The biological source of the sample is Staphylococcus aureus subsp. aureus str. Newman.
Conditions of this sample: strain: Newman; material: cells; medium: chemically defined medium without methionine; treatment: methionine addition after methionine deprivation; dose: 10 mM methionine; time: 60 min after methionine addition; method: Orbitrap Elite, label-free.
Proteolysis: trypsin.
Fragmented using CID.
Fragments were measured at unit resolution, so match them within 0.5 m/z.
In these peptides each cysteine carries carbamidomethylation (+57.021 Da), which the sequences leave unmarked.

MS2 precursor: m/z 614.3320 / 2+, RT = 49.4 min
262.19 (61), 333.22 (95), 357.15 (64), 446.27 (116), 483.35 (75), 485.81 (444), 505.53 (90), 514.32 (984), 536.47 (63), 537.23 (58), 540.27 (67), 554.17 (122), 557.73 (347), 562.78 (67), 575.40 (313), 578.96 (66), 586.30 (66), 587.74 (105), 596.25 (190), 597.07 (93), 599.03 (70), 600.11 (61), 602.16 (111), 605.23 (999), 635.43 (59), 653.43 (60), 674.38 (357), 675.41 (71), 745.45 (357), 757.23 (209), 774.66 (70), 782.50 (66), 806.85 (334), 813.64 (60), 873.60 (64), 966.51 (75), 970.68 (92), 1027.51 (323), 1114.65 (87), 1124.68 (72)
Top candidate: LSGPQAVEIADK
ID confidence: very strong, 99%
Mods: none | Chemical formula: C53H90N14O19 | Monoisotopic mass: 1226.6507 Da | Precursor error: -1.0 ppm | Backbone bonds with an ion: 10 of 11 | Organism: Staphylococcus aureus | Precursor neutral mass: 1226.649 Da | Residues whose order the peaks leave open: D11-K12
Peak annotations: 262.19 -> y2, 333.22 -> y3, 446.27 -> y4, 483.35 -> b5, 485.81 -> y9++, 505.53 -> y10-H2O++, 514.32 -> y10++, 536.47 -> b6-H2O, 554.17 -> b6, 557.73 -> y11++, 575.40 -> y5, 605.23 -> p-H2O++, 635.43 -> b7-H2O, 653.43 -> b7, 674.38 -> y6, 675.41 -> y6 iso1, 745.45 -> y7, 782.50 -> b8, 873.60 -> y8, 966.51 -> b10, 970.68 -> y9, 1027.51 -> y10, 1114.65 -> y11